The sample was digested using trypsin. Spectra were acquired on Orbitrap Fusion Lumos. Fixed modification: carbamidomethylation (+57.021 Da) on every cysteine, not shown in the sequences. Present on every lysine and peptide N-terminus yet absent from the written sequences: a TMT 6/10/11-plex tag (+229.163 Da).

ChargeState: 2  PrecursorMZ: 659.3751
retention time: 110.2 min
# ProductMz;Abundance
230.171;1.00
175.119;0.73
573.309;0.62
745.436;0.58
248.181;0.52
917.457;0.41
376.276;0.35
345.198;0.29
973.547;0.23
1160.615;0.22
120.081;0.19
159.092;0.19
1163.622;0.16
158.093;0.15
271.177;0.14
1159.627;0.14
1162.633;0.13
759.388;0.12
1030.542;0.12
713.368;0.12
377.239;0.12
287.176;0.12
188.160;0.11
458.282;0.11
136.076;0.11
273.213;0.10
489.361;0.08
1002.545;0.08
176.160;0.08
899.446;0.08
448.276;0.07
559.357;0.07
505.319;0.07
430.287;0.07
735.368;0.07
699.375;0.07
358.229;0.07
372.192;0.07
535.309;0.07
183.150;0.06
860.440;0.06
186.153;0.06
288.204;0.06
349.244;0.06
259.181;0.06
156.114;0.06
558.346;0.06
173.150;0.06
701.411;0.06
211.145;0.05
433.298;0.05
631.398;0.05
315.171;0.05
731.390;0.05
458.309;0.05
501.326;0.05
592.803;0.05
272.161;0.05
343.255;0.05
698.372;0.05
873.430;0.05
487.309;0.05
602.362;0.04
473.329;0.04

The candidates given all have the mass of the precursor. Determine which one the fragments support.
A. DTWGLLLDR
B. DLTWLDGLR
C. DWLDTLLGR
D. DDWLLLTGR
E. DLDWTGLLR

The answer is DLDWTGLLR, option E. Number of matched b and y ions: 3 for A, 7 for B, 7 for C, 5 for D and 13 for E.

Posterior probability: 99%
Explained peaks: y1-NH3+ = 158.093, imm W = 159.092, y1+ = 175.119, intact tag = 230.171, y2-NH3+ = 271.177, internal-TGL = 272.161, y2+ = 288.204, b1+ = 345.198, a2+ = 430.287, b2+ = 458.282, y4+ = 458.309, y5+ = 559.357, b3+ = 573.309, a4+ = 731.390, y6+ = 745.436, b4+ = 759.388, b5+ = 860.440, b6-H2O+ = 899.446, b6+ = 917.457, y8+ = 973.547, a7+ = 1002.545, b7+ = 1030.542